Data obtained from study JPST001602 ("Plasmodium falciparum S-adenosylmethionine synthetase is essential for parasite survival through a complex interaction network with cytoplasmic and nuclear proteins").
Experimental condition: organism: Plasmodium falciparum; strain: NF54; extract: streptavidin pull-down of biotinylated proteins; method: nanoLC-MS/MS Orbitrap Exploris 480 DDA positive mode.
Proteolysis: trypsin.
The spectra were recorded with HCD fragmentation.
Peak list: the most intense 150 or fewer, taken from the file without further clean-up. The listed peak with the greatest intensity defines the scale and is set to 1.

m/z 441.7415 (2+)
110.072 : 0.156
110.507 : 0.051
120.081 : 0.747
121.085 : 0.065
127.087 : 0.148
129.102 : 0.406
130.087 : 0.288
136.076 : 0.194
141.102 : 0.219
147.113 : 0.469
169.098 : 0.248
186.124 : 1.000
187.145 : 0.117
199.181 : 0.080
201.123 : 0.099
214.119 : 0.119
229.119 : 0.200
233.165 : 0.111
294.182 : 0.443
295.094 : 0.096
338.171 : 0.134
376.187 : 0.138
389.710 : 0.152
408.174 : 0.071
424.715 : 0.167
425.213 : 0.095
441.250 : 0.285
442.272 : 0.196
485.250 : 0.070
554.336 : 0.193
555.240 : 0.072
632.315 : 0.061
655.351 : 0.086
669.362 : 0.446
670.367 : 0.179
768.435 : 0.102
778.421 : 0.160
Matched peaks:
  120.081 immonium F
  121.085 immonium F iso1
  129.102 y1-H2O
  130.087 y1-NH3
  147.113 y1
  186.124 a2
  201.123 int. DL-CO
  214.119 b2
  229.119 int. DL
  294.182 y2
  376.187 int. DLF
  554.336 y4
  669.362 y5
  670.367 y5 iso1
  768.435 y6
Interpretation: NVDLFFK (0.99)
Chemical formula: C43H63N9O11 | Error: +4.2 ppm | Matched intensity: 62% | Backbone bonds with an ion: 5 of 6 | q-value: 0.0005 | Residues whose order the peaks leave open: L4-F5